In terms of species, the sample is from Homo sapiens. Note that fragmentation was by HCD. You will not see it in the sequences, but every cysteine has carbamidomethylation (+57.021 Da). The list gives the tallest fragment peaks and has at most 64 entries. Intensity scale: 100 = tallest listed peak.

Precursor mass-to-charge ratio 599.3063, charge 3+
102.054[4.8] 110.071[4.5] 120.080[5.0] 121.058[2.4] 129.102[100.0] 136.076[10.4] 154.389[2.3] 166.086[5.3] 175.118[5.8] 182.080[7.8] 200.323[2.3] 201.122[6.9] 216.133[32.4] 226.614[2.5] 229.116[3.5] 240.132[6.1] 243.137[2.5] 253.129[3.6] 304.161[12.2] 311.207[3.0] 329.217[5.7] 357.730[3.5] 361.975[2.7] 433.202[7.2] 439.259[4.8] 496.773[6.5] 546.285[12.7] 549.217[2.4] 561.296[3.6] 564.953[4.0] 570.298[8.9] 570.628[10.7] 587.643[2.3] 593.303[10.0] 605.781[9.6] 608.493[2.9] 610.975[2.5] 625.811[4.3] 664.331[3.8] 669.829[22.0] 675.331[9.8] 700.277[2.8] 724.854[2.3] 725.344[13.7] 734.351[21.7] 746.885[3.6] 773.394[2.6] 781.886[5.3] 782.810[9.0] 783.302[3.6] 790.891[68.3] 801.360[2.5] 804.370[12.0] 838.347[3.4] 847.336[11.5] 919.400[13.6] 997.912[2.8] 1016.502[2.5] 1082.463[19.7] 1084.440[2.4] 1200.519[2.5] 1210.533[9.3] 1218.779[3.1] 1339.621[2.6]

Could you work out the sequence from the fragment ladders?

For the precursor at m/z 599.3063 in charge state 3+, the neutral mass is 1794.897 Da.

The y series goes from the C-terminus, and its starting value is water plus a proton (19.018):
y1 175.118: +156.100 = R
y2 304.161: +129.043 = E
y3 433.202: +129.041 = E
y4 546.285: +113.083 = L/I
y5 675.331: +129.046 = E
y6 804.370: +129.039 = E
y7 919.400: +115.030 = D
y8 1082.463: +163.063 = Y
The gap from the last y ion to the whole peptide (MH+) is 713.44, which corresponds to a gap that this step does not resolve

Here is the b series, read from the N-terminus and starting from a proton (1.007):
b2 216.133: +215.126 = tentatively K + S, order unknown
b3 329.217: +113.084 = L/I

From b 329.217, y 1082.463 and the neutral mass: 385.23 = a gap that this step does not resolve

These singly charged ions give only part of the sequence: (215.126 Da)L(385.23 Da)YDEELEER. Each L may be isoleucine.

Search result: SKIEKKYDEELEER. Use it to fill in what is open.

215.126: SK, 215.127 by calculation
385.23: EKK, 385.233 by calculation
Its calculated mass is 1794.900 Da, and the precursor gives 1794.897.

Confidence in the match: 99%
Assignments: 790.891 (y12^2), 216.133 (b2), 669.829 (y10^2), 734.351 (y11^2), 1082.463 (y8), 725.344 (y11-H2O^2), 919.400 (y7), 546.285 (y4), 304.161 (y2), 804.370 (y6), 570.628 (y13^3+i), 136.076 (imm. Y), 593.303 (p-H2O^3), 675.331 (y5), 605.781 (y9^2), 570.298 (y13^3), 433.202 (y3), 496.773 (b8^2), 175.118 (y1), 329.217 (b3), 781.886 (y12-H2O^2), 102.054 (imm. E), 439.259 (b7^2), 625.811 (b10^2), 561.296 (b9^2), 746.885 (b12^2), 357.730 (b6^2), 311.207 (b3-H2O)